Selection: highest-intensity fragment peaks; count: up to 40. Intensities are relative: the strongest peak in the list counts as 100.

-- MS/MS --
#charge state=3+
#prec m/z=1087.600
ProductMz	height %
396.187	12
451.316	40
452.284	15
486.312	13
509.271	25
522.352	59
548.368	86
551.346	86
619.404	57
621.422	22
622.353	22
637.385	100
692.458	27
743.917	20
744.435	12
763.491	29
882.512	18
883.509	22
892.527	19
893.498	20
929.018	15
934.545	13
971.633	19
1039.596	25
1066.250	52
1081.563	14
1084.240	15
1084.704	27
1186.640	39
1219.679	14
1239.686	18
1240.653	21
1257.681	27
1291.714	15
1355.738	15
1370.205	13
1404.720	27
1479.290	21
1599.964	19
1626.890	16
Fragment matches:
451.316 → y1
522.352 → y2
621.422 → y3
692.458 → y4
763.491 → y5
892.527 → y6
1039.596 → y7
1186.640 → y8
1257.681 → y9
1404.720 → y10
452.284 → b1
551.346 → b2
971.633 → b6
1084.704 → b7
1239.686 → y9-H2O
1240.653 → y9-NH3
1066.250 → parent-CH4SO 3+
1081.563 → parent-H2O 3+
Suggested sequence: [+304.2054]-FVPPLIISADEIDAAM[+15.9949]AM[+15.9949]FEAAVAK[+304.2054]
Match probability: 90%
Mods: an iTRAQ 8-plex tag on the N-terminus, oxidation on M16, oxidation on M18 and an iTRAQ 8-plex tag on K25 | Chemical formula: C134[13C]14H238N32[15N]2O43S2 | Monoisotopic mass: 3259.7334 Da | Intensity explained: 50% | Backbone bonds with an ion: 14 of 24 | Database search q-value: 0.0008 | Order not fixed by the main ion series: P3-I6, S8-A15

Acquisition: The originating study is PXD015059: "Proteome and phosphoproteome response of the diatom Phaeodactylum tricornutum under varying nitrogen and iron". This one is from Phaeodactylum tricornutum. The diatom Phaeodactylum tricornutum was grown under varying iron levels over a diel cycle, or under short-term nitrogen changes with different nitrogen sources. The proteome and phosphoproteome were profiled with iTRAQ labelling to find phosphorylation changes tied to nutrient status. Recorded for this sample: material: cells. The protease used was trypsin. MS instrument: LTQ Orbitrap Velos.